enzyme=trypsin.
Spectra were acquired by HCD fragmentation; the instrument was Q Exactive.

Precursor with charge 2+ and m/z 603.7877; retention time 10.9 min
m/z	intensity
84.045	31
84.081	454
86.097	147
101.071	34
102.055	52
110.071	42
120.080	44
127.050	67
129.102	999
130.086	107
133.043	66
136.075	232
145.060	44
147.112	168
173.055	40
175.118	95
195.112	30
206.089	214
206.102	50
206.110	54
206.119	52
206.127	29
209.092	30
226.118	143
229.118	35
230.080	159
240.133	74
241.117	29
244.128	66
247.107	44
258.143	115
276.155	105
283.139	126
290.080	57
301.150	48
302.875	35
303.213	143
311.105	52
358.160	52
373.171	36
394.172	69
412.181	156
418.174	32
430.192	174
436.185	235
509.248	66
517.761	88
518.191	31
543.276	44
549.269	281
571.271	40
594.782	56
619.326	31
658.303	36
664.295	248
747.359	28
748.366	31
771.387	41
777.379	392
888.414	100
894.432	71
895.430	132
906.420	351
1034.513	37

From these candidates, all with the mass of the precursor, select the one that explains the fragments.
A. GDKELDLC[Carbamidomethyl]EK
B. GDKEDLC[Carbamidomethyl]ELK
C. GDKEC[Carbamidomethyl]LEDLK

Option A.

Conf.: high, 99%
Peak annotations: [(147.112, "y1"), (276.155, "y2"), (436.185, "y3"), (549.269, "y4"), (664.295, "y5"), (777.379, "y6"), (906.420, "y7"), (1034.513, "y8"), (517.761, "y8^2"), (173.055, "b2"), (301.150, "b3"), (430.192, "b4"), (543.276, "b5"), (658.303, "b6"), (771.387, "b7"), (129.102, "y1-H2O"), (130.086, "y1-NH3"), (258.143, "y2-H2O"), (418.174, "y3-H2O"), (888.414, "y7-H2O"), (509.248, "y8-NH3^2"), (283.139, "b3-H2O"), (412.181, "b4-H2O"), (145.060, "a2"), (594.782, "precursor-H2O^2"), (229.118, "int LD"), (244.128, "int DK"), (290.080, "int C[Carbamidomethyl]E"), (358.160, "int ELD"), (373.171, "int DKE"), (518.191, "int DLC[Carbamidomethyl]E"), (84.045, "Imm-E-H2O"), (84.081, "Imm-K-NH3"), (86.097, "Imm-L/I"), (102.055, "Imm-E"), (133.043, "Imm-C(cam)")]